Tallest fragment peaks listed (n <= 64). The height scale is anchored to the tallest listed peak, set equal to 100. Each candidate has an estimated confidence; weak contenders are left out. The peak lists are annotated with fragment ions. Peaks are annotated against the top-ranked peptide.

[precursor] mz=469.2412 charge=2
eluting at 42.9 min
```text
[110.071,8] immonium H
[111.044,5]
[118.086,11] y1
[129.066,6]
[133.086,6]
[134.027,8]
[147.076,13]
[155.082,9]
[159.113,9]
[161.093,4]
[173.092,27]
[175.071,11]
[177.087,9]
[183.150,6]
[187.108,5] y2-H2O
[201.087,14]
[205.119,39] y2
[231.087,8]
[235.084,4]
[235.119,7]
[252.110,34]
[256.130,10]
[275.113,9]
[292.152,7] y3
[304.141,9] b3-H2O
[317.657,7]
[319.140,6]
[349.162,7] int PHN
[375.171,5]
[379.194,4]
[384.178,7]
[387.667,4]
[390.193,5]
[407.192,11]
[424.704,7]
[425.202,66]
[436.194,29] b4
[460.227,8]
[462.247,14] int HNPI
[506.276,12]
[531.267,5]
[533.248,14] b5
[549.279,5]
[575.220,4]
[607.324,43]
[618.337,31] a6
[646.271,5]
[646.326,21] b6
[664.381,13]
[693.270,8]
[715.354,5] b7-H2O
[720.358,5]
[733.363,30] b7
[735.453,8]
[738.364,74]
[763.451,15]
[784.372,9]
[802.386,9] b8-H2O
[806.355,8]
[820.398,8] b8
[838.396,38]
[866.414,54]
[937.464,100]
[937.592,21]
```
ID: SPHNPISSV 0.99
Elemental formula: C40H64N12O14 | Error: +1.4 ppm | Intensity explained: 25% | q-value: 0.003

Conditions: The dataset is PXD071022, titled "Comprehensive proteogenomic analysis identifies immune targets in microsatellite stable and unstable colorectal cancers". Taxon: Homo sapiens. The sample: material: primary tumor tissue (large intestine); clinical group: mucinous adenocarcinoma; extract: HLA class I peptides (W6/32 immunoprecipitation). Take into account that no protease digestion was applied to these peptides. The mass spectrometer was Orbitrap Ascend.